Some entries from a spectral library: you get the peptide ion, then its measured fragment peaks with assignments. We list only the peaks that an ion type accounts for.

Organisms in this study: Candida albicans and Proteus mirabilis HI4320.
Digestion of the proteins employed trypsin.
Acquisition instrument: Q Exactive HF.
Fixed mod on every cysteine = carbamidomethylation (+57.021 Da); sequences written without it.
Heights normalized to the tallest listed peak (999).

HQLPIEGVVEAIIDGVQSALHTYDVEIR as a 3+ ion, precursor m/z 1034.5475
136.0754 36 [imm Y]
175.1193 212 [y(1)]
183.1492 261 [internal LP-CO]
201.0868 33 [internal EA]
201.1225 48 [internal VE-CO]
211.1436 169 [internal LP]
214.1552 78 [internal QL-CO]
216.0975 33 [internal QS]
221.1032 108 [internal HT-H2O]
228.1349 33 [internal VQ]
229.1180 183 [internal VE]
239.1133 47 [internal HT]
242.1499 35 [internal QL]
248.1144 175 [b(2)-H2O]
249.0978 452 [b(2)-NH3]
256.1663 44 [internal GVV]
266.1246 962 [b(2)]
271.1754 52 [y(2)-NH3]
286.1402 129 [internal EGV]
288.2029 477 [y(2)]
300.1547 153 [internal IEG]
316.1768 32 [y(5)²⁺]
339.2032 45 [internal QLP]
340.1855 217 [internal PIE]
361.1981 999 [b(3)-H2O]
379.2090 581 [b(3)]
385.2068 82 [internal EGVV]
397.2095 205 [internal PIEG]
399.2224 43 [internal IEGV]
413.2389 38 [internal VEAI]
417.2451 84 [y(3)]
437.7434 69 [b(8)²⁺]
487.2765 84 [b(9)²⁺]
496.2786 237 [internal PIEGV]
516.3143 547 [y(4)]
551.7959 51 [b(10)²⁺]
587.3162 55 [b(11)²⁺]
589.3467 92 [b(5)]
595.3473 116 [internal PIEGVV]
631.3398 124 [y(5)]
718.3856 75 [b(6)]
775.4119 146 [b(7)]
776.4056 49 [y(6)-H2O]
794.4016 214 [y(6)]
874.4742 257 [b(8)]
895.4517 358 [y(7)]
973.5469 106 [b(9)]
1015.4830 39 [y(8)-NH3]
1032.5088 345 [y(8)]
1102.5823 82 [b(10)]
1145.6066 186 [y(9)]
1173.6304 210 [b(11)]
1216.6356 141 [y(10)]
1286.6975 104 [b(12)]
1303.6650 196 [y(11)]
1413.6914 44 [y(12)-H2O]
1414.7019 57 [y(12)-NH3]
1431.7201 177 [y(12)]
1570.7727 43 [y(14)-NH3]
1571.8208 52 [b(15)]
1587.8127 240 [y(14)]
1702.8429 197 [y(15)]
1815.9087 137 [y(16)]
Assignment confidence: firm

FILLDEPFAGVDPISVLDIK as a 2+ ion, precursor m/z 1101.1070
120.0810 460 [imm F]
129.1024 130 [y(1)-H2O]
130.0870 62 [y(1)-NH3]
147.1132 145 [y(1)]
233.1651 746 [a(2)]
260.1978 181 [y(2)]
261.1600 999 [b(2)]
280.1663 76 [internal PIS-H2O]
298.1782 64 [internal PIS]
316.1649 137 [internal PFA]
326.1725 69 [internal DPI]
342.1313 64 [internal DEP]
342.2034 265 [internal LLD]
343.1605 63 [internal AGVD]
358.1606 134 [internal LDE]
373.1880 94 [internal PFAG]
374.2438 358 [b(3)]
375.2262 83 [y(3)]
415.2185 82 [internal SVLD]
471.2470 95 [internal LLDE]
472.2558 117 [internal PFAGV]
488.3127 135 [y(4)]
587.2825 259 [internal PFAGVD]
625.3575 227 [internal PISVLD]
674.4115 148 [y(6)]
884.5480 482 [y(8)]
999.5704 101 [y(9)]
1155.6487 115 [y(11)]
1226.6858 61 [y(12)]
1356.7535 54 [y(13)-NH3]
1470.8378 130 [y(14)]
Assignment confidence: firm

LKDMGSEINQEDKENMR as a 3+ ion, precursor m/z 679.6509
175.1189 999 [y(1)]
225.1606 184 [b(2)-NH3]
242.1857 488 [b(2)]
256.0927 433 [internal GSE-H2O]
274.1029 297 [internal GSE]
304.0956 253 [internal DMG]
306.1598 286 [y(2)]
357.2141 358 [b(3)]
387.1873 160 [internal GSEI]
403.1692 203 [y(3)-NH3]
420.2022 573 [y(3)]
549.2433 620 [y(4)]
677.3351 983 [y(5)]
761.3445 227 [b(7)]
775.3351 114 [y(13)²⁺]
792.3673 634 [y(6)]
840.8762 110 [y(14)²⁺]
903.3959 170 [y(7)-H2O]
921.4044 684 [y(7)]
1032.4399 268 [y(8)-NH3]
1049.4567 437 [y(8)]
1146.4724 239 [y(9)-NH3]
1163.5092 800 [y(9)]
1276.5939 164 [y(10)]
1277.5935 254 [y(10) iso1]
Assignment confidence: firm

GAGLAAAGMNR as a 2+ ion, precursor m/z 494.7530
129.0664 228 [b(2)]
158.0924 173 [a(3)]
175.1191 549 [y(1)]
186.0874 353 [b(3)]
200.1033 91 [internal AAG]
242.1505 109 [internal AGL]
271.1425 73 [internal AAAG]
271.1766 311 [a(4)]
272.1351 237 [y(2)-NH3]
289.1615 56 [y(2)]
299.1727 81 [b(4)]
403.1774 54 [y(3)-NH3]
420.2044 56 [y(3)]
441.2425 38 [b(6)]
460.1998 111 [y(4)-NH3]
477.2239 341 [y(4)]
531.2324 45 [y(5)-NH3]
548.2610 545 [y(5)]
602.2736 42 [y(6)-NH3]
619.2981 666 [y(6)]
673.3106 58 [y(7)-NH3]
690.3344 999 [y(7)]
860.4441 84 [y(9)]
Assignment confidence: firm